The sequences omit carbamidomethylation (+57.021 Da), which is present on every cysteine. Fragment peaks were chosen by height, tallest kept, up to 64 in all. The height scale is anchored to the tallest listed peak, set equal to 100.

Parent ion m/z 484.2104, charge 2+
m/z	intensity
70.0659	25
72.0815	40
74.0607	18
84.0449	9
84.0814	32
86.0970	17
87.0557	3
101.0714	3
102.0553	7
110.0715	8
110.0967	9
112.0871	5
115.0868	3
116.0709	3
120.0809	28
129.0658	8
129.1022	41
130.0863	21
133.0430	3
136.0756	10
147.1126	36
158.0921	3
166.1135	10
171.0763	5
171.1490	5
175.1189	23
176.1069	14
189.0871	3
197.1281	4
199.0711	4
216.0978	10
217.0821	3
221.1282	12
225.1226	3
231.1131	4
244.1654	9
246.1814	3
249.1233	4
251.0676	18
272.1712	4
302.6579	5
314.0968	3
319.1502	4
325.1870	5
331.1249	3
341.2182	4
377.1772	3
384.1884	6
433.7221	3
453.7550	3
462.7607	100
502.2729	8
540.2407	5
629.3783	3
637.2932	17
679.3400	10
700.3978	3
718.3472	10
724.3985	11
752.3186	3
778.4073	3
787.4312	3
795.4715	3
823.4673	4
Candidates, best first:
* TNDPYSDR (95%)
Molecular formula: C39H58N12O17 | Monoisotopic mass: 966.4043 Da | Precursor mass error: +2.0 ppm | Share of listed intensity explained: 20% | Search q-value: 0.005 | Observed mass: 966.406 Da
What each peak is: 70.0659 Imm-P, 74.0607 a1+, 87.0557 Imm-N, 112.0871 Imm-R-NH3, 136.0756 Imm-Y, 158.0921 y1-NH3+, 175.1189 y1+, 199.0711 b2-NH3+, 216.0978 b2+, 314.0968 b3-NH3+, 319.1502 y5++, 331.1249 b3+, 377.1772 y3+, 540.2407 y4+, 637.2932 y5+, 752.3186 y6+

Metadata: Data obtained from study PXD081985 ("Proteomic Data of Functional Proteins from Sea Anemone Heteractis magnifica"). Digestion protease: trypsin. Fragmentation by HCD; spectra measured on Q Exactive.